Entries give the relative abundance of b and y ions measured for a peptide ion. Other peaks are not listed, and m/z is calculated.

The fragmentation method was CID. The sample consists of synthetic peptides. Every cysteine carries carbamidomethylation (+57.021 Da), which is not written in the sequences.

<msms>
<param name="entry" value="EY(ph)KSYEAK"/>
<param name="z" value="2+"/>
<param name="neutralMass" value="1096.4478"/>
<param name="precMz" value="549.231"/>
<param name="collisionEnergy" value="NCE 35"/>
<productMz>218.150 347.193 363.195 373.080 376.139 440.660 476.178 484.710 501.174 510.256 588.207 597.288 725.383 751.270 880.312 951.350 968.412</productMz>
<I>93 10 7 16 4 6 14 100 31 57 3 23 31 11 52 23 4</I>
<ion>"y2" "y3" "y6++" "b2" "b5++" "b6++" "b7++" "y7++" "b3" "y4" "b4" "y5" "y6" "b5" "b6" "b7" "y7"</ion>
</msms>

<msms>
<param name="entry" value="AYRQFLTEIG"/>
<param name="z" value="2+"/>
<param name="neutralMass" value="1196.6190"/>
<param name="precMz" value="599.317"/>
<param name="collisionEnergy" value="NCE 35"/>
<productMz>189.123 318.166 391.209 419.214 440.737 482.267 505.259 519.267 532.298 561.801 666.336 679.366 779.420 807.425 880.468 1009.510</productMz>
<I>5 3 4 8 3 3 61 3 4 100 5 2 25 2 15 50</I>
<ion>"y2" "y3" "b3" "y4" "b7++" "y8++" "b8++" "b4" "y5" "b9++" "b5" "y6" "b6" "y7" "b7" "b8"</ion>
</msms>

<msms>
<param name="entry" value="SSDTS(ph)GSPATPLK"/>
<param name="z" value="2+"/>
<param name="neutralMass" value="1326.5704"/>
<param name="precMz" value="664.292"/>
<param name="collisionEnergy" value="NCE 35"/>
<productMz>260.197 290.098 357.250 391.146 458.297 469.223 519.747 558.144 577.260 615.166 620.776 626.387 702.198 870.288 937.439 971.335 1038.487 1153.514 1181.472</productMz>
<I>1 2 51 8 15 1 2 1 7 100 5 17 2 3 11 10 4 3 3</I>
<ion>"y2" "b3" "y3" "b4" "y4" "y9++" "y10++" "b5" "y11++" "b6" "y12++" "y6" "b7" "b9" "y9" "b10" "y10" "y11" "b12"</ion>
</msms>

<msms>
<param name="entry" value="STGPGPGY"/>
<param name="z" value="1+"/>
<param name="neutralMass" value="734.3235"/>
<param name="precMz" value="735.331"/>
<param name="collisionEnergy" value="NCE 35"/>
<productMz>336.155 393.177 400.183 490.230 547.251 554.257 648.299</productMz>
<I>23 5 3 96 100 6 2</I>
<ion>"y3" "y4" "b5" "y5" "y6" "b7" "y7"</ion>
</msms>

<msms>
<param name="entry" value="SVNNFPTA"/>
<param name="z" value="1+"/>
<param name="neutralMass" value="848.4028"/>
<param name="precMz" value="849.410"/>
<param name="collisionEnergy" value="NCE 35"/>
<productMz>288.155 415.194 435.224 562.262 659.315 663.310 760.362</productMz>
<I>5 2 4 100 1 6 4</I>
<ion>"y3" "b4" "y4" "b5" "b6" "y6" "b7"</ion>
</msms>

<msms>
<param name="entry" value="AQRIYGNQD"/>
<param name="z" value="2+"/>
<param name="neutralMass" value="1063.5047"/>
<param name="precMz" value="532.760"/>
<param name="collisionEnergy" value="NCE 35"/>
<productMz>200.103 235.148 262.103 316.679 345.190 356.204 376.146 402.212 433.168 466.241 469.288 497.241 596.231 632.352 689.373 709.315 803.416 865.416</productMz>
<I>9 2 13 4 4 27 9 16 31 100 73 31 47 89 20 24 31 13</I>
<ion>"b2" "b4++" "y2" "b5++" "b6++" "b3" "y3" "b7++" "y4" "b8++" "b4" "y8++" "y5" "b5" "b6" "y6" "b7" "y7"</ion>
</msms>